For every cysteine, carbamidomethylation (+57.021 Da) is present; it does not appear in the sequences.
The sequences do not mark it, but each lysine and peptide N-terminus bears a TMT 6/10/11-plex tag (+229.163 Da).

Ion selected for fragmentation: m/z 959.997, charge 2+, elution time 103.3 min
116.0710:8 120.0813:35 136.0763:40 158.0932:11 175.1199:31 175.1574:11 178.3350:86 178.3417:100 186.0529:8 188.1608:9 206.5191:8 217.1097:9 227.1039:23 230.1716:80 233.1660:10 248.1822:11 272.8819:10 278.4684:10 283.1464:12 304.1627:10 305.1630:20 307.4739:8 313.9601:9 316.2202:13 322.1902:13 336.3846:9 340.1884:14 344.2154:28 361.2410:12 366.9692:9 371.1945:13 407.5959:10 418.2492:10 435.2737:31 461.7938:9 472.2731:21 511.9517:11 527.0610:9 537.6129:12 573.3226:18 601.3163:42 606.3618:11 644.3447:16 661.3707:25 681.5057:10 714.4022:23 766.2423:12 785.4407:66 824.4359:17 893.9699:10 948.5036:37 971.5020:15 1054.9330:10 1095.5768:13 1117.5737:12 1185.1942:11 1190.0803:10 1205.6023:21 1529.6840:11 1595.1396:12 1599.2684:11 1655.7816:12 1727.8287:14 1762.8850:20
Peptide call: NQELAYFYPELFR 0.99
PTMs: only the fixed ones
Formula: C89[13C]4H132N19[15N]O24
Intensity explained: 54%
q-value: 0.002
Observed mass: 1917.979 Da
Residues whose order the peaks leave open: P9-E10
Marked peaks: y1 175.1199, y2 322.1902, y3 435.2737, y5 661.3707, y6 824.4359, y7 971.5020, y9 1205.6023, b1 344.2154, b2 472.2731, b3 601.3163, b4 714.4022, b5 785.4407, b6 948.5036, b7 1095.5768, y1-NH3 158.0932, y2-NH3 305.1630, y3-NH3 418.2492, y5-NH3 644.3447, a1 316.2202, a3 573.3226, PE internal 227.1039, PEL internal 340.1884, QEL internal 371.1945, immonium F 120.0813, immonium Y 136.0763, tag ion 230.1716

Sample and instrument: Species in the dataset: Homo sapiens and Rattus norvegicus. Digestion was done with trypsin. Fragmentation was carried out by HCD, with Orbitrap Fusion Lumos as the instrument.